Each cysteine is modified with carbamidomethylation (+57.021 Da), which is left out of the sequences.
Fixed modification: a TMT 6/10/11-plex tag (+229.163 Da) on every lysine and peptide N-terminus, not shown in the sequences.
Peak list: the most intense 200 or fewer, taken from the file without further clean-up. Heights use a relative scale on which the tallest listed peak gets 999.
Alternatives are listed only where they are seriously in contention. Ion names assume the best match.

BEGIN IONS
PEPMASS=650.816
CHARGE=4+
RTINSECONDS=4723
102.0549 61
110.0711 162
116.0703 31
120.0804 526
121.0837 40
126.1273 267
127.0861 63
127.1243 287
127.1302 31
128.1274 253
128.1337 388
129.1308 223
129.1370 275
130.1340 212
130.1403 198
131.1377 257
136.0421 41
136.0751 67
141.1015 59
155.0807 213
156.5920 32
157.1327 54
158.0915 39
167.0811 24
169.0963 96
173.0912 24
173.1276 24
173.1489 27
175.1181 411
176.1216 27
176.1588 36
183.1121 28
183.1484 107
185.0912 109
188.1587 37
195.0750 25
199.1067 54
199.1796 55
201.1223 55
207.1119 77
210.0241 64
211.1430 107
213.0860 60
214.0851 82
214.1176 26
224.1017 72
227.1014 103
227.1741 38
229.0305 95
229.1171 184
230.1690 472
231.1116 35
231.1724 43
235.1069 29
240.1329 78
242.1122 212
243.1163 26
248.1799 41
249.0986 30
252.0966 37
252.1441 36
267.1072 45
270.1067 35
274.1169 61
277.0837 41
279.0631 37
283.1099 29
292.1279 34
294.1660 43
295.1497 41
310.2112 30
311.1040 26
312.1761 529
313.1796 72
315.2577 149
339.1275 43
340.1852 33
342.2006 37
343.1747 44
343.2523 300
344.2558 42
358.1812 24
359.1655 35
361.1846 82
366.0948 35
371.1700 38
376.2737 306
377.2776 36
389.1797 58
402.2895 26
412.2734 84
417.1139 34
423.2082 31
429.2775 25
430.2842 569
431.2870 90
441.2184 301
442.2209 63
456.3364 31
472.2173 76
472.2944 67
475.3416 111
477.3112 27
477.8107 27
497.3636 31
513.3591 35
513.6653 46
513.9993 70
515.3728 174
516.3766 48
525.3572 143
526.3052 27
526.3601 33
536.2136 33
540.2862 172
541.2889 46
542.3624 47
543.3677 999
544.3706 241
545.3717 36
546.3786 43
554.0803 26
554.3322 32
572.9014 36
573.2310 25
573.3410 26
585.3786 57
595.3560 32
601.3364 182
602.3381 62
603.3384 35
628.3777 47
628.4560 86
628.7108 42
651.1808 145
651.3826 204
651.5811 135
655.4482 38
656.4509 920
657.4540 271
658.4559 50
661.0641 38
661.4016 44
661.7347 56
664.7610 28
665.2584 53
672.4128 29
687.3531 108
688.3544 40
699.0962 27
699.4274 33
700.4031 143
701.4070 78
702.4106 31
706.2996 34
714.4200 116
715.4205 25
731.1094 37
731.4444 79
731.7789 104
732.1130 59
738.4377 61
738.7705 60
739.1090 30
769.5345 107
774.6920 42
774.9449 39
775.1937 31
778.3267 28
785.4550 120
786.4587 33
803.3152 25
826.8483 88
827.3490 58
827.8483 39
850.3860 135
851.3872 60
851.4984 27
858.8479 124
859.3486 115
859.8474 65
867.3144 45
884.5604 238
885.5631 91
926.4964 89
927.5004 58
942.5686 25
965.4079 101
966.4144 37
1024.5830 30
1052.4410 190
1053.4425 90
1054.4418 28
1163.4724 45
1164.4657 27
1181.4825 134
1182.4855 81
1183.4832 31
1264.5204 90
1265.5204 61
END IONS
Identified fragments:
- 102.0549: immonium E
- 110.0711: immonium H
- 120.0804: immonium F
- 121.0837: immonium F isotope
- 126.1273: reporter ion
- 127.0861: int. PG-CO
- 127.1243: reporter ion
- 127.1302: reporter ion
- 128.1274: reporter ion
- 128.1337: reporter ion
- 129.1308: reporter ion
- 129.1370: reporter ion
- 130.1340: reporter ion
- 130.1403: reporter ion
- 131.1377: reporter ion
- 155.0807: int. PG
- 156.5920: y2 2+
- 158.0915: y1-NH3
- 173.1276: int. SL-CO
- 175.1181: y1
- 176.1216: y1 isotope
- 183.1121: int. SL-H2O
- 185.0912: int. DP-CO
- 199.1796: int. LL-CO
- 201.1223: int. SL
- 207.1119: int. SF-CO
- 213.0860: int. DP
- 224.1017: int. PGS-H2O
- 227.1741: int. LL
- 229.1171: int. LD
- 230.1690: tag ion
- 231.1724: tag ion isotope
- 235.1069: int. SF
- 242.1122: int. PGS
- 243.1163: int. PGS isotope
- 249.0986: int. EH-H2O
- 267.1072: int. EH
- 270.1067: int. DPG
- 274.1169: int. GSF-H2O
- 277.0837: int. M(+15.99)E
- 279.0631: int. DM(+31.99)
- 283.1099: int. M(+31.99)F-CO
- 292.1279: int. GSF
- 294.1660: y2-H2O
- 295.1497: y2-NH3
- 311.1040: int. M(+31.99)F
- 312.1761: y2
- 313.1796: y2 isotope
- 315.2577: a1
- 342.2006: int. LLD
- 343.2523: b1
- 344.2558: b1 isotope
- 366.0948: int. SDM(+31.99)
- 389.1797: int. PGSF
- 402.2895: a2
- 412.2734: b2-H2O
- 423.2082: y3-H2O
- 430.2842: b2
- 431.2870: b2 isotope
- 441.2184: y3
- 442.2209: y3 isotope
- 515.3728: a3
- 516.3766: a3 isotope
- 525.3572: b3-H2O
- 526.3601: b3-H2O isotope
- 536.2136: int. PGSFM(+15.99)
- 540.2862: y4
- 541.2889: y4 isotope
- 543.3677: b3
- 544.3706: b3 isotope
- 545.3717: b3 2nd isotope
- 572.9014: y14 3+
- 573.2310: y14 3+ isotope
- 628.4560: a4
- 656.4509: b4
- 657.4540: b4 isotope
- 658.4559: b4 2nd isotope
- 664.7610: y10 2+
- 665.2584: int. PGSFM(+15.99)E
- 687.3531: y5
- 688.3544: y5 isotope
- 769.5345: b5
- 826.8483: y14-CH4SO 2+
- 827.3490: y14-CH4SO 2+ isotope
- 827.8483: y14-CH4SO 2+ 2nd isotope
- 850.3860: y6
- 851.3872: y6 isotope
- 858.8479: y14 2+
- 859.3486: y14 2+ isotope
- 859.8474: y14 2+ 2nd isotope
- 884.5604: b6
- 885.5631: b6 isotope
- 965.4079: y7
- 966.4144: y7 isotope
- 1052.4410: y8
- 1053.4425: y8 isotope
- 1054.4418: y8 2nd isotope
- 1163.4724: y9-H2O
- 1164.4657: y9-H2O isotope
- 1181.4825: y9
- 1182.4855: y9 isotope
- 1183.4832: y9 2nd isotope
- 1264.5204: y10-CH4SO
- 1265.5204: y10-CH4SO isotope
Proposed peptide: ISLLLDPGSFM(+15.99)ESDM(+31.99)FVEHR 70%; ISLLLDP(+15.99)GSFMESDM(+31.99)FVEHR 20%
The peaks do not settle the modification site.
Protein: Propionyl-CoA carboxylase beta chain, mitochondrial (Pccb, Q99MN9); Organism: Mus musculus

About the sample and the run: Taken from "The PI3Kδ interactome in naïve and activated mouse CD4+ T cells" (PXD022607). Source organism: Mus musculus. Experimental condition: material: CD4+ T cell blasts; extract: streptavidin affinity purification; mixed: p110δ-AviTag vs control pull-down, unstimulated vs TCR-stimulated. Protease used: trypsin. The measurements used Q Exactive Plus as the mass spectrometer and HCD for fragmentation.